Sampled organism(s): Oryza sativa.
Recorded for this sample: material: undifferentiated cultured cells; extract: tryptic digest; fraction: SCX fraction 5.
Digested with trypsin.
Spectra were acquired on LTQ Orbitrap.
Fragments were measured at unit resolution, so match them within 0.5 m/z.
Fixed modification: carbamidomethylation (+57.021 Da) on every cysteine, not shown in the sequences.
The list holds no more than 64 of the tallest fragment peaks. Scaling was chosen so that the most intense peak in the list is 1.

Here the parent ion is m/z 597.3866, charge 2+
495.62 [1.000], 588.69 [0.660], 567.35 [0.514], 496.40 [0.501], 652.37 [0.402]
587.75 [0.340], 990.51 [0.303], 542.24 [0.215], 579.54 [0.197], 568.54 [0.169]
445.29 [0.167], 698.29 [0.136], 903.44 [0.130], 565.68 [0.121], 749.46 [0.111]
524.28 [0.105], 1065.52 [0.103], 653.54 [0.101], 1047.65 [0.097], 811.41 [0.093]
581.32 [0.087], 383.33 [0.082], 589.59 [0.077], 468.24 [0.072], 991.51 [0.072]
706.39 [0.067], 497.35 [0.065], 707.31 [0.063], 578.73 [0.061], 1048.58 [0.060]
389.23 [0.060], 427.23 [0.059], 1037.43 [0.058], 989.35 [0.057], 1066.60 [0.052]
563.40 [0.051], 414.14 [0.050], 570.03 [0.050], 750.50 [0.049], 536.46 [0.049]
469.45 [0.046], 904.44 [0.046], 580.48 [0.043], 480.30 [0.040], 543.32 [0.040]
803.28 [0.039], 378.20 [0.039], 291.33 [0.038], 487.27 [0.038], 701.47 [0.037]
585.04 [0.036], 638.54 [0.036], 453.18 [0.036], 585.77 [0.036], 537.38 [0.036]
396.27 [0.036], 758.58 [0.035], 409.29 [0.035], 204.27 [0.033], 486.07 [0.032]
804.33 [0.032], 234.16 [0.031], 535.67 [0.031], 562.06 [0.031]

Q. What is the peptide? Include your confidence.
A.
- RLILVGPPGSGK - 99%

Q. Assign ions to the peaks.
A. y2 = 204.27 | y5 = 445.29 | y6 = 542.24 | y8 = 698.29 | y9 = 811.41 | b3 = 383.33 | b6 = 652.37 | b7 = 749.46 | b9 = 903.44 | b10 = 990.51 | b10²⁺ = 495.62 | b11 = 1047.65 | y5-H2O = 427.23 | y7-H2O = 581.32 | a4 = 468.24 | a5 = 567.35 | y6-H2O or b11²⁺ = 524.28 | precursor-H2O²⁺ = 588.69 | y6 isotope = 543.32 | b6 isotope = 653.54 | b7 isotope = 750.50 | b9 isotope = 904.44 | b10 isotope = 991.51 | b11 isotope = 1048.58